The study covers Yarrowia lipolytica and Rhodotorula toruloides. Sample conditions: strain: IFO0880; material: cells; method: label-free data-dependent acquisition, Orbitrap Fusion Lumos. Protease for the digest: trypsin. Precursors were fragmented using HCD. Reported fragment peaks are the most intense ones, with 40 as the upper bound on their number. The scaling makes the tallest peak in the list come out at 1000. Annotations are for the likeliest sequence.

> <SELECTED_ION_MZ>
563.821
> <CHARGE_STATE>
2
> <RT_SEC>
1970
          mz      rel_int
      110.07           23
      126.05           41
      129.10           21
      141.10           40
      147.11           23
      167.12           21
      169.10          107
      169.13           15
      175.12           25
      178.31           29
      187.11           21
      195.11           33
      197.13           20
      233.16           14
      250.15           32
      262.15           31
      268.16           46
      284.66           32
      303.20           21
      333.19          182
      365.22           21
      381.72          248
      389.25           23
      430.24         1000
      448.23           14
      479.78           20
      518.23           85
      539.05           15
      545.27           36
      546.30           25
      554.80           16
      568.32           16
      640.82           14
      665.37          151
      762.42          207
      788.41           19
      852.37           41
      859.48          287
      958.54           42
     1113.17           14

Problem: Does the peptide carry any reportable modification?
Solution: No.

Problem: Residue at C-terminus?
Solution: R, that is, arginine.

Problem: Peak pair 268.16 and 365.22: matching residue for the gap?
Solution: The interval measures 97.06 and matches proline (P), residue mass 97.05.

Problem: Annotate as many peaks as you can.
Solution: a2 141.10; internal PP-28 167.12; b2 169.10; internal PV-28 169.13; y1 175.12; internal PP 195.11; internal PV 197.13; b3-18 250.15; b3 268.16; y6(2+) 284.66; y7(2+) 333.19; b4 365.22; y8(2+) 381.72; y9(2+) 430.24; y10(2+) 479.78; y6 568.32; y7 665.37; y8 762.42; y9 859.48; y10 958.54

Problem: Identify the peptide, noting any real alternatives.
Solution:
1. APVPPPPPAAGR (prob. 99%)

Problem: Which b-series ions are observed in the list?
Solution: b2, b3 and b4.